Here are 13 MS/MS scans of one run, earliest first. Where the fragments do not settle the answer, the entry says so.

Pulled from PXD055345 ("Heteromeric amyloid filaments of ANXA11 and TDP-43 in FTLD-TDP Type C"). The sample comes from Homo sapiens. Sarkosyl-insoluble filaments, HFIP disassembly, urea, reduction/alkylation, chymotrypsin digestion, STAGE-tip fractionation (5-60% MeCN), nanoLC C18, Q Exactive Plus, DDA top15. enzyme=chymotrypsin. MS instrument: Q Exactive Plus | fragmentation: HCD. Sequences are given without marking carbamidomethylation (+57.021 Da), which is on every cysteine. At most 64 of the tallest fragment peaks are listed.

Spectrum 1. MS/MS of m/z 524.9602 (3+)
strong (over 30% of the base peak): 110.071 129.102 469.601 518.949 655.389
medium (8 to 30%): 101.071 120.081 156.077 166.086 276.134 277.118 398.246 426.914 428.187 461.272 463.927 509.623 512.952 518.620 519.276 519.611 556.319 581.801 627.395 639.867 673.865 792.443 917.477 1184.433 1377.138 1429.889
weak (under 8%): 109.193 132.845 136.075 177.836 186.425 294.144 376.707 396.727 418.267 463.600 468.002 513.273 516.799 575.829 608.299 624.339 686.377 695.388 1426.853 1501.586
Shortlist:
#1 RQISAVHKETKQF selected as M+1, 99%
Modified residues: none
Calculated mass: 1570.8580 Da
Taxon: Homo sapiens
Peak labels: Imm-H (110.071), precursor-NH3 3+ (518.949), b6 (655.389), Imm-F (120.081), b11 2+ (639.867), y1 (166.086), y2-H2O (276.134), precursor-H2O 3+ (518.620), b5 (556.319), y2-NH3 (277.118), b7 (792.443), Imm-Q (101.071), y7 (917.477), a6 (627.395), b7 2+ (396.727), b12-NH3 2+ (695.388), y2 (294.144)

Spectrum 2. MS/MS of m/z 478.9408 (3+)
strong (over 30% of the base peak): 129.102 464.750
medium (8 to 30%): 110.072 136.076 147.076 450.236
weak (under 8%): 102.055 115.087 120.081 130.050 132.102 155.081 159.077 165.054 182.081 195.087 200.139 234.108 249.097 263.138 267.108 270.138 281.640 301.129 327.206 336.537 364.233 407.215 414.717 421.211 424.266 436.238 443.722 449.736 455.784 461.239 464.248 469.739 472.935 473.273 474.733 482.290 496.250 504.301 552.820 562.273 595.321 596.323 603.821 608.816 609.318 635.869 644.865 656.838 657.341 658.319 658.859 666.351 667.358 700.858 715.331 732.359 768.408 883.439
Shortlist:
#1 KNIVTPRTPPPSQ, 60%
Peak labels: y1 (147.076), y1-NH3 (130.050), b8 2+ (455.784), precursor-NH3 3+ (473.273), y12 3+ (436.238), b6 2+ (327.206), b10 2+ (552.820), b12 2+ (644.865), precursor-H2O 3+ (472.935), b9 2+ (504.301), y2 (234.108), b12-H2O 2+ (635.869)

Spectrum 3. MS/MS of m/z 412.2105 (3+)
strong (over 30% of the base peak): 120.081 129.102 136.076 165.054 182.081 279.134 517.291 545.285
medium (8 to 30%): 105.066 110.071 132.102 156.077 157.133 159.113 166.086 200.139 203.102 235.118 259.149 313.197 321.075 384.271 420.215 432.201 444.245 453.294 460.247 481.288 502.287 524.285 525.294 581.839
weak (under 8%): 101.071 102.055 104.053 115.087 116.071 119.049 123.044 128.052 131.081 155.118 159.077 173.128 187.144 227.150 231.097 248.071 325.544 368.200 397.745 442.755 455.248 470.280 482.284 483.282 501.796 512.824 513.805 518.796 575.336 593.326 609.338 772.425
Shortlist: no confident match

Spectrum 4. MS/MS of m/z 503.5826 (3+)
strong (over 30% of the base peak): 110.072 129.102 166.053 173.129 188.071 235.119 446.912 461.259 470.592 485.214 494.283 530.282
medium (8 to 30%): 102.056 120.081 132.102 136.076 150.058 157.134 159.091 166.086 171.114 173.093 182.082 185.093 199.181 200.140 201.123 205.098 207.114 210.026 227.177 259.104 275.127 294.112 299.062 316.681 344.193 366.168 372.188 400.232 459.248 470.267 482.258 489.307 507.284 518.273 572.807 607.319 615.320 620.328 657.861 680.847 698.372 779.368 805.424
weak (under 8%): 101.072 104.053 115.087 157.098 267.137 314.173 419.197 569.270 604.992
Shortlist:
#1 HHALAPAPTYGVGAM[+15.9949], 90%
Modified residues: oxidation on M15
Calculated mass: 1507.7242 Da
Taxon: Homo sapiens
Specificity: one end was not made by the enzyme
Peak labels: y1 (166.053), Imm-H (110.072), b5 (530.282), Imm-Y (136.076), b7 (698.372), b2 (275.127), y1-CH4SO (102.056), y2-CH4SO (173.093), b4 (459.248), y3 (294.112), b6 2+ (314.173), Imm-M (104.053)

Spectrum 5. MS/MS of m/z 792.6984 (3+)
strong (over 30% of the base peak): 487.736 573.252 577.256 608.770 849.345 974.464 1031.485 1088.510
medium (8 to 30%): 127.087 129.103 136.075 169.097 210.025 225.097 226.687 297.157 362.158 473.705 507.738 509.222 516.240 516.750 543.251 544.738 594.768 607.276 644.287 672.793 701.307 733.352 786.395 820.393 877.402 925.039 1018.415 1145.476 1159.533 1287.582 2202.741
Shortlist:
#1 SHHPQMMPAAGAAGGPGSRPPGGSY selected as M+1, 99%
Modified residues: none
Calculated mass: 2374.0695 Da
Taxon: Homo sapiens
Peak labels: b11 2+ (573.252), y12 (1088.510), y10 (974.464), b12 2+ (608.770), b7 (849.345), y10 2+ (487.736), y11 (1031.485), y6 (577.256), b10 2+ (544.738), y13 (1159.533), b13 2+ (644.287), b9 2+ (509.222), y9 (877.402), b13 (1287.582), b3 (362.158), b11 (1145.476), Imm-Y (136.075), b8 2+ (473.705), b14 2+ (672.793), y7 (733.352), y8 (820.393), y14-NH3 2+ (607.276), y11-NH3 2+ (507.738), y11 2+ (516.240), b15 2+ (701.307), b2 (225.097), int PA (169.097), int PAAG (297.157)

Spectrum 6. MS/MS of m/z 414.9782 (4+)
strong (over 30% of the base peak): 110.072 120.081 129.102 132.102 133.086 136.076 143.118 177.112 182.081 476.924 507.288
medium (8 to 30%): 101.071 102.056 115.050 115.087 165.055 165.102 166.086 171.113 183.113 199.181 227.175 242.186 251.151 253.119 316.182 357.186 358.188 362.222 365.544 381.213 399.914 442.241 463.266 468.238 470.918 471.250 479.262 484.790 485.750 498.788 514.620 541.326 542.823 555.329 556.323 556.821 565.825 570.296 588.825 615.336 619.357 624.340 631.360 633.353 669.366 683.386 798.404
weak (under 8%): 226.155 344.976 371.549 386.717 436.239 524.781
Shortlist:
#1 GGLGREVQVEHIKAY selected as M+1, 99%
Modified residues: none
Calculated mass: 1654.8791 Da
Taxon: Homo sapiens
Peak labels: y12 3+ (476.924), Imm-Y (136.076), y1 (182.081), Imm-H (110.072), b2 (115.050), y13 3+ (514.620), Imm-Q (101.071), b6 (570.296), y5 (631.360), Imm-E (102.056), y5 2+ (316.182), y3 (381.213), y2 (253.119), int GREV (442.241), b7 (669.366), y8-NH3 2+ (485.750), int VEHI (479.262)

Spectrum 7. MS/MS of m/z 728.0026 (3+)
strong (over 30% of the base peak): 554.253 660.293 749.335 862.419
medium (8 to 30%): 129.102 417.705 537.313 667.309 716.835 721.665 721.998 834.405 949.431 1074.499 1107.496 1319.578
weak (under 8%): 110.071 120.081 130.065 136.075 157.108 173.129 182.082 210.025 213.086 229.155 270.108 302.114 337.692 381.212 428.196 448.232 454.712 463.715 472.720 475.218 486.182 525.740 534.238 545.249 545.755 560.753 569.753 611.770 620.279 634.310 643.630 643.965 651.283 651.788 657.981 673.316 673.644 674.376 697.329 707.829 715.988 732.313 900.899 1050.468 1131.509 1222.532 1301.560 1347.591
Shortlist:
#1 RQYWDIPDGTDCHRKAY selected as M+1, 99%
Modified residues: only the fixed ones
Calculated mass: 2179.9858 Da
Taxon: Homo sapiens
Peak labels: b5 (749.335), y9 2+ (554.253), y11 2+ (660.293), b6 (862.419), b8 (1074.499), y11 (1319.578), precursor-NH3 3+ (721.998), y12 2+ (716.835), y6 2+ (417.705), precursor-H2O 3+ (721.665), y6 (834.405), y9 (1107.496), y4 (537.313), y7 (949.431), y11-NH3 2+ (651.788), y10 (1222.532), y5 (674.376), int PD (213.086), b5-NH3 (732.313), b11 (1347.591), b3 (448.232), Imm-H (110.071), b4 (634.310), y11-H2O 2+ (651.283), y9-H2O 2+ isotope (545.755), int PDG (270.108), y9-H2O 2+ (545.249), y3 (381.212), y8 2+ (525.740), Imm-Y (136.075), y7 2+ (475.218), int PDGTD (486.182), y10 2+ (611.770), y1 (182.082), b9 (1131.509), b14 2+ (900.899), y11-H2O (1301.560), y8 (1050.468), y5 2+ (337.692), int WD (302.114), y12-H2O 2+ (707.829)

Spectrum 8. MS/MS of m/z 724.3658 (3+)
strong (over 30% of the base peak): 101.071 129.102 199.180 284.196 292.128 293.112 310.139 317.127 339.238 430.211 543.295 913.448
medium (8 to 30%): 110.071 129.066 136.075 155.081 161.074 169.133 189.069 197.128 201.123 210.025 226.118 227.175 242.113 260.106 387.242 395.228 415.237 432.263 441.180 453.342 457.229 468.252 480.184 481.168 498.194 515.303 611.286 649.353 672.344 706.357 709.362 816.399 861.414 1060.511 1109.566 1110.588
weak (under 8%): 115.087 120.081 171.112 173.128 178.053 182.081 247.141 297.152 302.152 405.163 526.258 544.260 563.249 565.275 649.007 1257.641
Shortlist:
#1 GAAPQAEHQGLPVPGSPGGQKW selected as M+2, 90%
Modified residues: none
Calculated mass: 2168.0763 Da
Taxon: Homo sapiens
Peak labels: y9 (913.448), a2 (101.071), y9 2+ (457.229), y6 (672.344), b11 (1060.511), b2 (129.066), y11 (1109.566), Imm-H (110.071), y8 (816.399), b4 (297.152)

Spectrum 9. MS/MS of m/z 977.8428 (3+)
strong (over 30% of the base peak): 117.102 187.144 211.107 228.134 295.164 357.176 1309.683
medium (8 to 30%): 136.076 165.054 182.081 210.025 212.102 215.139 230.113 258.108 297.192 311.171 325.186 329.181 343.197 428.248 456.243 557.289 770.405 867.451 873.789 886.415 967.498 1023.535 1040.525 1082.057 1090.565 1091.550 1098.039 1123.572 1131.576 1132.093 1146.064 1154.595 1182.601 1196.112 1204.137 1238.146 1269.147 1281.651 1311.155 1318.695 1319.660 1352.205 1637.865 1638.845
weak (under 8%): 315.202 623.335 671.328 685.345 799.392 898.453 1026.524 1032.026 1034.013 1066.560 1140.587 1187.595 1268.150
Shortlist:
#1 VQEVTQNSPAARTGVVKEGDQIVGATIY selected as M+1, 99%
Modified residues: none
Calculated mass: 2929.5145 Da
Taxon: Homo sapiens
Peak labels: b2 (228.134), b3 (357.176), b26-H2O 2+ (1309.683), y2 (295.164), b2-NH3 (211.107), int TI-CO (187.144), int TI (215.139), y1 (182.081), b4 (456.243), y26 2+ (1352.205), int TQ (230.113), y24 2+ (1238.146), int TQ-H2O (212.102), b23 2+ (1204.137), b22 2+ (1154.595), int QE (258.108), b16 (1637.865), b26 2+ (1318.695), Imm-Y (136.076), b21 2+ (1098.039), int GATI (343.197), b19-H2O 2+ (967.498), a3 (329.181), b8 (886.415), y22 2+ (1123.572), a4 (428.248), b5 (557.289), b12 (1281.651), b22-NH3 2+ (1146.064), b7 (799.392), b6 (685.345), y6 (623.335), b20 2+ (1034.013), y21 2+ (1066.560), b25 2+ (1268.150)

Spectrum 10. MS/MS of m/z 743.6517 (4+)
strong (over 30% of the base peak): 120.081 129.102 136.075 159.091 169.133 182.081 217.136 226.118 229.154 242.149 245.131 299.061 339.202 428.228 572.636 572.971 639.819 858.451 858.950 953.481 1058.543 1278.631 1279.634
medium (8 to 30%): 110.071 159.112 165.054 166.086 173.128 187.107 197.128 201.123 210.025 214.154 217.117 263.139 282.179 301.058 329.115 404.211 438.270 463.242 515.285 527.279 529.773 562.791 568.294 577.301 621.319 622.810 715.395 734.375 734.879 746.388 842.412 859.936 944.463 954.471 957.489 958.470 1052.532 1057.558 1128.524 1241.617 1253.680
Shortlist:
#1 VSLSQEGRSLPVPQLVPETEDEKKRF selected as M+3, 90%
Modified residues: none
Calculated mass: 2967.5665 Da
Taxon: Homo sapiens
Peak labels: y10 isotope (1279.634), y14 2+ isotope (858.950), y10 (1278.631), y14 3+ isotope (572.971), int PQL (339.202), y10 2+ (639.819), Imm-F (120.081), y14 3+ (572.636), y14 2+ (858.451), b12 (1253.680), b10 (1057.558), y1 (166.086), int VPQL (438.270), y8 (1052.532), b5 (515.285), b2 (187.107), a2 (159.112), b3-H2O (282.179)

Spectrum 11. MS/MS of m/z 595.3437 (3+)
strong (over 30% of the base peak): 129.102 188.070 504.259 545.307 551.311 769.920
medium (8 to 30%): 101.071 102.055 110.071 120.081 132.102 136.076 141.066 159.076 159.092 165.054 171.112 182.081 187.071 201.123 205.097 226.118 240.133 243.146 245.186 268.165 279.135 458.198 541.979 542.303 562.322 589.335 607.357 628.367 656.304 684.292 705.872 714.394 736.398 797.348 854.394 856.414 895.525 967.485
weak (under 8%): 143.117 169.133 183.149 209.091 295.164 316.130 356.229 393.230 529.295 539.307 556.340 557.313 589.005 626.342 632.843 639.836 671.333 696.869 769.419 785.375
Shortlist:
#1 EGRDPELGLKSVQKLL selected as M+2, 90%
Modified residues: none
Calculated mass: 1781.0047 Da
Taxon: Homo sapiens
Peak labels: b14 2+ isotope (769.920), b6 (684.292), b4 (458.198), y2 (245.186), b9 (967.485), a2 (159.076), precursor-NH3 3+ isotope (589.335), a1 (102.055), b8 (854.394), y1 (132.102), Imm-Q (101.071), b2 (187.071), b14 2+ (769.419), precursor-NH3 3+ (589.005)

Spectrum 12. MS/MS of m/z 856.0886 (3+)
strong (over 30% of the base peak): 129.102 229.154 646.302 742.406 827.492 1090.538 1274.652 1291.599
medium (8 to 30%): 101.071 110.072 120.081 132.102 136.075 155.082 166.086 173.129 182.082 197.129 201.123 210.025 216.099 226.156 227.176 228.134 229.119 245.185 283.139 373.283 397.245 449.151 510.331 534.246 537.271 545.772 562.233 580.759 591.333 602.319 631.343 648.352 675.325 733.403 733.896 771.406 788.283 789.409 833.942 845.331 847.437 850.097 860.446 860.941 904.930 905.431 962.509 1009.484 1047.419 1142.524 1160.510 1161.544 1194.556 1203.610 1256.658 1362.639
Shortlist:
#1 KVSGSATGTVSDLAPGQSGMDDMKLL selected as M+1, 90%
Modified residues: none
Calculated mass: 2564.2462 Da
Taxon: Homo sapiens
Peak labels: y12 (1291.599), y12 2+ (646.302), b12 (1090.538), b14 (1274.652), y2 (245.185), int PGQ (283.139), b9 (789.409), b12 2+ (545.772), precursor-NH3 3+ (850.097), y9 (1009.484), b13 2+ (602.319), Imm-Q (101.071), b13 (1203.610), int GSA (216.099), y1 (132.102), y3 (373.283), b7 (631.343), b14-H2O (1256.658), y11 (1194.556), y13 (1362.639), y2-H2O (227.176), b9-H2O (771.406)

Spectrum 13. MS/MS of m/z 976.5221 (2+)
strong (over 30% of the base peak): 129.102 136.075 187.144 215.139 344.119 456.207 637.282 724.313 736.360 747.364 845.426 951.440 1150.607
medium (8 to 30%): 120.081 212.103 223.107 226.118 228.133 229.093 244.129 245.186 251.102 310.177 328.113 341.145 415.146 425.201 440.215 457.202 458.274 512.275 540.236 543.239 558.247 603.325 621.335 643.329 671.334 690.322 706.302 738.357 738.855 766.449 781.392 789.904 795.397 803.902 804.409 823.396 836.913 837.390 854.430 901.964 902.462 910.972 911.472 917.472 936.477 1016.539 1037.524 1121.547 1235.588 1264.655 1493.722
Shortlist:
#1 KNSKYN[+0.9840]SLTINNDITLL, 98%
Modified residues: deamidation on N6
Calculated mass: 1951.0262 Da
Taxon: Bos taurus
Peak labels: b13 2+ (747.364), b6 (736.360), Imm-Y (136.075), b15-H2O 2+ (845.426), int NND (344.119), b10 (1150.607), b14 2+ isotope (804.409), b15 2+ (854.430), b16 2+ isotope (911.472), b14 2+ (803.902), int INND (457.202), b13-NH3 2+ (738.855), b16-NH3 2+ (902.462), b5 (621.335), b8 (936.477), b2-NH3 (226.118), b9 (1037.524), y2 (245.186), b4 (458.274), b16 2+ (910.972), b14-NH3 2+ (795.397), b13-H2O 2+ (738.357), b5-H2O (603.325), b13 (1493.722), b11 (1264.655), b16-H2O 2+ (901.964), b7 (823.396)